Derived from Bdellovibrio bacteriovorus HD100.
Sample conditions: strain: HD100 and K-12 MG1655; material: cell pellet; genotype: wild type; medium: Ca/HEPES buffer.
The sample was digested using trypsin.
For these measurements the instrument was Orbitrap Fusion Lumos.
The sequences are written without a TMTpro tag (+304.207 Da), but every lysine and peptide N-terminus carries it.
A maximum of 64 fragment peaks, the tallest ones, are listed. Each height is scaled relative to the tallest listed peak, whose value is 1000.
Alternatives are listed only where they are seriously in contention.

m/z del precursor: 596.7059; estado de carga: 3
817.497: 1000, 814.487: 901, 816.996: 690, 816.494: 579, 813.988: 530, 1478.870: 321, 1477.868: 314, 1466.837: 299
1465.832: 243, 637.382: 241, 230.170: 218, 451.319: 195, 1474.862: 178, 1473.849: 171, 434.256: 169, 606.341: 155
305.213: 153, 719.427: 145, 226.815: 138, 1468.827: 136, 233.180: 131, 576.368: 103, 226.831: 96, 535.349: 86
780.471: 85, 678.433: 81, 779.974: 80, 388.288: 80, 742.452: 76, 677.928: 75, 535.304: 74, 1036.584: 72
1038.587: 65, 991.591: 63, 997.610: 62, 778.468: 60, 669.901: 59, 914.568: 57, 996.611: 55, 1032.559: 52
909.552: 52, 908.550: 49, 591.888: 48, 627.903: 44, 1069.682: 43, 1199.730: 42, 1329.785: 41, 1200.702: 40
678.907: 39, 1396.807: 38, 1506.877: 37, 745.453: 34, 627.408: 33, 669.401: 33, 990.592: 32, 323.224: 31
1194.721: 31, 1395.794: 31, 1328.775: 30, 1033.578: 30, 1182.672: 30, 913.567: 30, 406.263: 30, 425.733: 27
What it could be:
#1 ETAIKGEK (99%)
Modifications: only the fixed ones | Calculated monoisotopic mass: 1787.0974 Da | Mass error: -0.9 ppm | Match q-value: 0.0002
Peaks accounted for: y1+ = 451.319; y3+ = 637.382; y4+ = 1069.682; y4++ = 535.349; y5++ = 591.888; y6++ = 627.408; y7++ = 677.928; b1+ = 434.256; b2+ = 535.304; b3+ = 606.341; b4+ = 719.427; b5++ = 576.368; b7++ = 669.401; a1+ = 406.263; whole tag = 305.213; y7++ isotope = 678.433